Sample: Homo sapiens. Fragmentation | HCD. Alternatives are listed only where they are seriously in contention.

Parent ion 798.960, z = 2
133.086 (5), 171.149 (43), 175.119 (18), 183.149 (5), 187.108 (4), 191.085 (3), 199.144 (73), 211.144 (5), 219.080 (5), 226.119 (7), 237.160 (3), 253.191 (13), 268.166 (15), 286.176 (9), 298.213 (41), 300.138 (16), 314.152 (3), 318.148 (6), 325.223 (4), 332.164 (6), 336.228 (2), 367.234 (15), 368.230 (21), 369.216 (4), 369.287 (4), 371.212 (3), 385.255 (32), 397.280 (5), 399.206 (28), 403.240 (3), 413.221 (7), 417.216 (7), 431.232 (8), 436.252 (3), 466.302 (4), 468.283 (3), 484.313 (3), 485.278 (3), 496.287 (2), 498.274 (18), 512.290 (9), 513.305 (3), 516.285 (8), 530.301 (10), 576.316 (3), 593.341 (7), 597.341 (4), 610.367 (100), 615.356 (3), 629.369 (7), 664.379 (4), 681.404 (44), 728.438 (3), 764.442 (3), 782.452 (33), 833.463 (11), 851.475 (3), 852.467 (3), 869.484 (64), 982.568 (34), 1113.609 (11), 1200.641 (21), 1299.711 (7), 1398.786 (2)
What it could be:
  VVVVSMLSTAPQPIR: 99%
Elemental formula: C71H125N19O20S; Calculated monoisotopic mass: 1595.9069 Da; Matched intensity: 81%; Bond coverage: 11 of 14; Measured neutral mass: 1595.905 Da; Order not fixed by the main ion series: P11-Q12, P13-I14
Peak labels:
171.149 → a2
175.119 → y1
183.149 → internal-PI-CO
187.108 → internal-VS
191.085 → internal-SM-CO
199.144 → b2
211.144 → internal-PI
219.080 → internal-SM
226.119 → internal-PQ
268.166 → internal-VVS-H2O
286.176 → internal-VVS
298.213 → b3
300.138 → internal-VSM-H2O
314.152 → internal-SML-H2O
318.148 → internal-VSM
332.164 → internal-SML
368.230 → y3-NH3
369.287 → a4
385.255 → y3
397.280 → b4
417.216 → internal-VVSM
431.232 → internal-VSML
436.252 → internal-PQPI
466.302 → b5-H2O
484.313 → b5
496.287 → y4-NH3
593.341 → y5-NH3
597.341 → b6-H2O
610.367 → y5
615.356 → b6
664.379 → y6-NH3
681.404 → y6
728.438 → b7
764.442 → y7-H2O
782.452 → y7
851.475 → y8-H2O
869.484 → y8
982.568 → y9
1113.609 → y10
1200.641 → y11
1299.711 → y12
1398.786 → y13